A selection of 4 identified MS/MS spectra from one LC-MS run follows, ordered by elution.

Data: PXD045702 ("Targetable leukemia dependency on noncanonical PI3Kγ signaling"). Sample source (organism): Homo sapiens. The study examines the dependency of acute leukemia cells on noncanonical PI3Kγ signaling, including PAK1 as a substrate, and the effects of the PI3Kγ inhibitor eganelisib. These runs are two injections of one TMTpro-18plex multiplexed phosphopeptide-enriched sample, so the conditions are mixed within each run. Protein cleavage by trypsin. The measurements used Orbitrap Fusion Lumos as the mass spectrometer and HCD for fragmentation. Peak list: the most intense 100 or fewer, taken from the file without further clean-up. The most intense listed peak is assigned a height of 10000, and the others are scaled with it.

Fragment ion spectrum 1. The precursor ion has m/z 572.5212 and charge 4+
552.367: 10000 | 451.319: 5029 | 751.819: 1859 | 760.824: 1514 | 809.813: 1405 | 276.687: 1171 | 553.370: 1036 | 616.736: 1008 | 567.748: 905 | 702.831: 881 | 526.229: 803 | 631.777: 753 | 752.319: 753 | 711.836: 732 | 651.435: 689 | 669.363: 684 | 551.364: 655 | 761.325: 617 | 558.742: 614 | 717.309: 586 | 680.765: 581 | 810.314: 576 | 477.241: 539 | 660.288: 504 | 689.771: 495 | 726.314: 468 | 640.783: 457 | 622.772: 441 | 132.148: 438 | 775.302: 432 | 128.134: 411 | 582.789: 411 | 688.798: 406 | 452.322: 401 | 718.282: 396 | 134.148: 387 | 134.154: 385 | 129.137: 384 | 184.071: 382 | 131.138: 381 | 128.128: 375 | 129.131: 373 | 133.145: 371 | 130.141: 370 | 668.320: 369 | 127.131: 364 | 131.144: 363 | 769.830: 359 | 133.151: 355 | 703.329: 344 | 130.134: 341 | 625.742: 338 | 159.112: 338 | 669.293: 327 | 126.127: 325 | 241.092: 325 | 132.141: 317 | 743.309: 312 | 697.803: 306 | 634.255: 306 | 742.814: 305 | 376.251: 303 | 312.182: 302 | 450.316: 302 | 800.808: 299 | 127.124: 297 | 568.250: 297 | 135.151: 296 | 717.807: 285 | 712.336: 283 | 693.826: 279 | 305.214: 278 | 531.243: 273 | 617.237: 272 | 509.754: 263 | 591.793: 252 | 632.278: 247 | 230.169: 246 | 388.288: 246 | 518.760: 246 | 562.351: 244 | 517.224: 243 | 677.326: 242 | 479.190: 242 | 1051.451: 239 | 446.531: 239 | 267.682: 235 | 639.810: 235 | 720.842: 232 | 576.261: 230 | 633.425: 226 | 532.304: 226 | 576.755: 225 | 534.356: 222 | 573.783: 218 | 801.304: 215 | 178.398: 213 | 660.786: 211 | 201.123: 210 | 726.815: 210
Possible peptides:
  (+304.21)-ASS(+79.97)HSS(+79.97)QTQGGGSVTK(+304.21) [85%]
  (+304.21)-AS(+79.97)SHSS(+79.97)QTQGGGSVTK(+304.21) [5%]
These differ only in where the modification sits.
Modifications: a TMTpro tag on the N-terminus, phosphorylation on S3, phosphorylation on S6 and a TMTpro tag on K16; Bonds covered: 8 of 15; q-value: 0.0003; Observed mass: 2286.056 Da; Order not fixed by the main ion series: S2-T8
Ions assigned (best match): 126.127 -> reporter, 127.124 -> reporter, 127.131 -> reporter, 128.128 -> reporter, 128.134 -> reporter, 129.131 -> reporter, 129.137 -> reporter, 130.134 -> reporter, 130.141 -> reporter, 131.138 -> reporter, 131.144 -> reporter, 132.141 -> reporter, 132.148 -> reporter, 133.145 -> reporter, 133.151 -> reporter, 134.148 -> reporter, 134.154 -> reporter, 135.151 -> reporter, 201.123 -> internal-VT, 267.682 -> y2-H2O++, 276.687 -> y2++, 305.214 -> whole tag, 376.251 -> b1+, 451.319 -> y1+, 452.322 -> y1+ iso1, 526.229 -> b7-H3PO4++, 532.304 -> b3-H3PO4+, 534.356 -> y2-H2O+, 552.367 -> y2+, 553.370 -> y2+ iso1, 576.755 -> b8-H3PO4++, 616.736 -> b8-H2O++, 617.237 -> b8-H2O++ iso1, 625.742 -> b8++, 633.425 -> y3-H2O+, 640.783 -> b9-H3PO4++, 651.435 -> y3+, 669.293 -> b10-H3PO4++, 669.363 -> b4-H3PO4+, 680.765 -> b9-H2O++, 689.771 -> b9++, 697.803 -> b11-H3PO4++, 718.282 -> b10++, 726.314 -> b12-H3PO4++, 726.815 -> b12-H3PO4++ iso1, 769.830 -> b13-H3PO4++, 775.302 -> b12++, 809.813 -> b13-H2O++, 810.314 -> b13-H2O++ iso1, 1051.451 -> b7-H3PO4+

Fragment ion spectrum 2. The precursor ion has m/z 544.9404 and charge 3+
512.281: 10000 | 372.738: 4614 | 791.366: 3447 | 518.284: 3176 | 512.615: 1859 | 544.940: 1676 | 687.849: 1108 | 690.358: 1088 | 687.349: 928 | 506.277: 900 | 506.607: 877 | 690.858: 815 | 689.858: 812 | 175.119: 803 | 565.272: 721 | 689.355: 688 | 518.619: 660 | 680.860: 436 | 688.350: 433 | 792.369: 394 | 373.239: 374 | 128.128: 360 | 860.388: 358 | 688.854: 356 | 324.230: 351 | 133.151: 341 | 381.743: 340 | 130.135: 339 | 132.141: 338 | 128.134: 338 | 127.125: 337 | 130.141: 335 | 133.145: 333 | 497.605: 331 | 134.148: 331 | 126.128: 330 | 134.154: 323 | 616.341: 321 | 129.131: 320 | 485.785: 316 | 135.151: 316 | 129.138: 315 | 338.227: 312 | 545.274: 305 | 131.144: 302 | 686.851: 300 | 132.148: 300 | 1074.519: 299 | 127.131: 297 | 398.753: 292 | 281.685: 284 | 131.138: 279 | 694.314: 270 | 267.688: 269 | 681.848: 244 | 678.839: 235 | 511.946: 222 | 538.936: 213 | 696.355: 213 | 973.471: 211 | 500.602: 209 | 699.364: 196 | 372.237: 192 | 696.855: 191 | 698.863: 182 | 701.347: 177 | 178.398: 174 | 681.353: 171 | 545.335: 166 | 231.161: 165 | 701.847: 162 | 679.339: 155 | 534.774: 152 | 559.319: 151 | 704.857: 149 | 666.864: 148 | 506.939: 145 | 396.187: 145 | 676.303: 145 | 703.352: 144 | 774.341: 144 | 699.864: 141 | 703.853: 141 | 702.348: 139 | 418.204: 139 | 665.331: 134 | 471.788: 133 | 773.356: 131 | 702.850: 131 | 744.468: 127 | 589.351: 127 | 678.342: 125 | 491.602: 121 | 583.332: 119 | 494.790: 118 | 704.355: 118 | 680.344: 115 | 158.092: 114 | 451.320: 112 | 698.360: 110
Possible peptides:
  (+304.21)-RTLS(+79.97)PEFNER [99%]
Modifications: a TMTpro tag on the N-terminus and phosphorylation on S4; Bonds covered: 9 of 9; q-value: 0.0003; Observed mass: 1631.799 Da; Order not fixed by the main ion series: none
Ions assigned: 126.128 -> reporter, 127.125 -> reporter, 127.131 -> reporter, 128.128 -> reporter, 128.134 -> reporter, 129.131 -> reporter, 129.138 -> reporter, 130.135 -> reporter, 130.141 -> reporter, 131.138 -> reporter, 131.144 -> reporter, 132.141 -> reporter, 132.148 -> reporter, 133.145 -> reporter, 133.151 -> reporter, 134.148 -> reporter, 134.154 -> reporter, 135.151 -> reporter, 158.092 -> y1-NH3+, 175.119 -> y1+, 231.161 -> b1++, 281.685 -> b2++, 338.227 -> b3++, 372.738 -> b4-H3PO4++, 373.239 -> b4-H3PO4++ iso1, 396.187 -> y6++, 418.204 -> y3+, 485.785 -> b6-H3PO4++, 512.281 -> precursor-H3PO4+++, 512.615 -> precursor-H3PO4+++ iso1, 534.774 -> b6++, 538.936 -> precursor-H2O+++, 544.940 -> precursor+++, 545.274 -> precursor+++ iso1, 559.319 -> b7-H3PO4++, 565.272 -> y4+, 616.341 -> b8-H3PO4++, 665.331 -> b8++, 676.303 -> y5-H2O+, 680.860 -> b9-H3PO4++, 694.314 -> y5+, 744.468 -> b4-H3PO4+, 773.356 -> y6-H2O+, 774.341 -> y6-NH3+, 791.366 -> y6+, 792.369 -> y6+ iso1, 860.388 -> y7-H3PO4+, 973.471 -> y8-H3PO4+, 1074.519 -> y9-H3PO4+

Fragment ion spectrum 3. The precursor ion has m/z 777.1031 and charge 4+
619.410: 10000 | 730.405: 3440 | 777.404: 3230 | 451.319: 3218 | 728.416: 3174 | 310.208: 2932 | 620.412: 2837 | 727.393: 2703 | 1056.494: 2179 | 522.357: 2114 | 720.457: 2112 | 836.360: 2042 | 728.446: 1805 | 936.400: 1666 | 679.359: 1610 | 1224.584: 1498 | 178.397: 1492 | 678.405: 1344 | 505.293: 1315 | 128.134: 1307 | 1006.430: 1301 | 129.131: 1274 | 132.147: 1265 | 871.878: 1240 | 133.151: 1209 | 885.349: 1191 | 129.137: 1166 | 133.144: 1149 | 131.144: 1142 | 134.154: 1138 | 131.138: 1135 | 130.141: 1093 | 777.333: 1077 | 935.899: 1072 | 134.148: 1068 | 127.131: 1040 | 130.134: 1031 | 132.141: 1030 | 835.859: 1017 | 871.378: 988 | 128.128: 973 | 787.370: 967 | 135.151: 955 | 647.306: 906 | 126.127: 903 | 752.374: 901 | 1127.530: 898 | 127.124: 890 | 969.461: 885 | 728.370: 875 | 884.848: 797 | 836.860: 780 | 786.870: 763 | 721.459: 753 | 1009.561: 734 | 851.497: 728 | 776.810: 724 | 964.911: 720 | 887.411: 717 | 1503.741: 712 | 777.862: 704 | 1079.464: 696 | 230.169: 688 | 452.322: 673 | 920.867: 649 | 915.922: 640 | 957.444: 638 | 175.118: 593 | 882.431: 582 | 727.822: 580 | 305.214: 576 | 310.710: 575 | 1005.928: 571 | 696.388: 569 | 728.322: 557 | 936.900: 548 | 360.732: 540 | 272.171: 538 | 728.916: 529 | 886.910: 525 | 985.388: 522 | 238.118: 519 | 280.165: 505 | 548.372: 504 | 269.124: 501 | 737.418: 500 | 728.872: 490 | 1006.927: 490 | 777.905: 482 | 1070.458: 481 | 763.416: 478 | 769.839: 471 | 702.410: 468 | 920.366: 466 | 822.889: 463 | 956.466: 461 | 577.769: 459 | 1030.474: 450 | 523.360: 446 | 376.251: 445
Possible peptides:
  (+304.21)-RAS(+79.97)WAS(+79.97)ENGETDAEGTQMTPAK(+304.21) [98%]
Modifications: a TMTpro tag on the N-terminus, phosphorylation on S3, phosphorylation on S6 and a TMTpro tag on K22; Bonds covered: 8 of 21; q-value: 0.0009; Observed mass: 3104.383 Da; Order not fixed by the main ion series: R1-A5, S6-D12, E14-Q17
Ions assigned: 126.127 -> reporter, 127.124 -> reporter, 127.131 -> reporter, 128.128 -> reporter, 128.134 -> reporter, 129.131 -> reporter, 129.137 -> reporter, 130.134 -> reporter, 130.141 -> reporter, 131.138 -> reporter, 131.144 -> reporter, 132.141 -> reporter, 132.147 -> reporter, 133.144 -> reporter, 133.151 -> reporter, 134.148 -> reporter, 134.154 -> reporter, 135.151 -> reporter, 305.214 -> whole tag, 310.208 -> y3++, 310.710 -> y3++ iso1, 360.732 -> y4++, 451.319 -> y1+, 452.322 -> y1+ iso1, 522.357 -> y2+, 523.360 -> y2+ iso1, 577.769 -> b7-H3PO4++, 619.410 -> y3+, 620.412 -> y3+ iso1, 720.457 -> y4+, 721.459 -> y4+ iso1, 727.822 -> b10-H3PO4++, 728.322 -> b10-H3PO4++ iso1, 835.859 -> b12-H3PO4++, 836.360 -> b12-H3PO4++ iso1, 836.860 -> b12-H3PO4++ iso2, 851.497 -> y5+, 871.378 -> b13-H3PO4++, 871.878 -> b13-H3PO4++ iso1, 884.848 -> b12++, 885.349 -> b12++ iso1, 920.366 -> b13++, 920.867 -> b13++ iso1, 935.899 -> b14-H3PO4++, 936.400 -> b14-H3PO4++ iso1, 936.900 -> b14-H3PO4++ iso2, 956.466 -> b5+

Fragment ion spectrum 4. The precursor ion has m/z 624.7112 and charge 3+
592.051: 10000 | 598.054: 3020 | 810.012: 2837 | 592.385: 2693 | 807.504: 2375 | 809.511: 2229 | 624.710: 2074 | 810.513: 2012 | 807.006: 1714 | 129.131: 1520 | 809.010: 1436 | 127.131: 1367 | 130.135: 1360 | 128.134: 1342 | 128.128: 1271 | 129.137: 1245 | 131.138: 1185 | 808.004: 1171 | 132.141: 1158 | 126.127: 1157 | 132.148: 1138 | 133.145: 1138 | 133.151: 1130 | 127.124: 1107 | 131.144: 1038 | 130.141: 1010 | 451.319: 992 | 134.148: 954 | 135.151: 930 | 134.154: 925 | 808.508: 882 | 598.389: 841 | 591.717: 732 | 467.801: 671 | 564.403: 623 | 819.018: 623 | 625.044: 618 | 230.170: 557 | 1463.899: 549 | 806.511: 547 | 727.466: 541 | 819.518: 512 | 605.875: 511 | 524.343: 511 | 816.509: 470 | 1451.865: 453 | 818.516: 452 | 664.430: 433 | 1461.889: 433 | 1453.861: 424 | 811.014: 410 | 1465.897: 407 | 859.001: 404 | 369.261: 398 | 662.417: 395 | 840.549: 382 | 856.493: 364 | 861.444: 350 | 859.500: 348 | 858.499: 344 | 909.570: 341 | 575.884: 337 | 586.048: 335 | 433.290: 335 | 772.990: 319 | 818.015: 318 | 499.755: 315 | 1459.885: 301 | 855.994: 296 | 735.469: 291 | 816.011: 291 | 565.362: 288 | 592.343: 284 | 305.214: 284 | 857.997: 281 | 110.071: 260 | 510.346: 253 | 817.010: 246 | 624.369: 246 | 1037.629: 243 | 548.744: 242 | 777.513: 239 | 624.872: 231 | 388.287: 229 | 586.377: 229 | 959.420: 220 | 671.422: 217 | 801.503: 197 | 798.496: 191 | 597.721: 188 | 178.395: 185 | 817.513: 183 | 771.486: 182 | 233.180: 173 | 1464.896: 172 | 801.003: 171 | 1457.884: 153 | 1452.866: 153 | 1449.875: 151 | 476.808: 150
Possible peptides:
  (+304.21)-K(+304.21)QS(+79.97)LYLK(+304.21) [99%]
Modifications: a TMTpro tag on the N-terminus, a TMTpro tag on K1, phosphorylation on S3 and a TMTpro tag on K7; Bonds covered: 6 of 6; Observed mass: 1871.112 Da; Order not fixed by the main ion series: none
Ions assigned: 126.127 -> reporter, 127.124 -> reporter, 127.131 -> reporter, 128.128 -> reporter, 128.134 -> reporter, 129.131 -> reporter, 129.137 -> reporter, 130.135 -> reporter, 130.141 -> reporter, 131.138 -> reporter, 131.144 -> reporter, 132.141 -> reporter, 132.148 -> reporter, 133.145 -> reporter, 133.151 -> reporter, 134.148 -> reporter, 134.154 -> reporter, 135.151 -> reporter, 305.214 -> whole tag, 369.261 -> b1++, 433.290 -> b2++, 451.319 -> y1+, 467.801 -> b3-H3PO4++, 524.343 -> b4-H3PO4++, 564.403 -> y2+, 592.051 -> precursor-H3PO4+++, 592.385 -> precursor-H3PO4+++ iso1, 605.875 -> b5-H3PO4++, 624.710 -> precursor+++, 625.044 -> precursor+++ iso1, 662.417 -> b6-H3PO4++, 727.466 -> y3+, 840.549 -> y4+, 909.570 -> y5-H3PO4+, 1037.629 -> y6-H3PO4+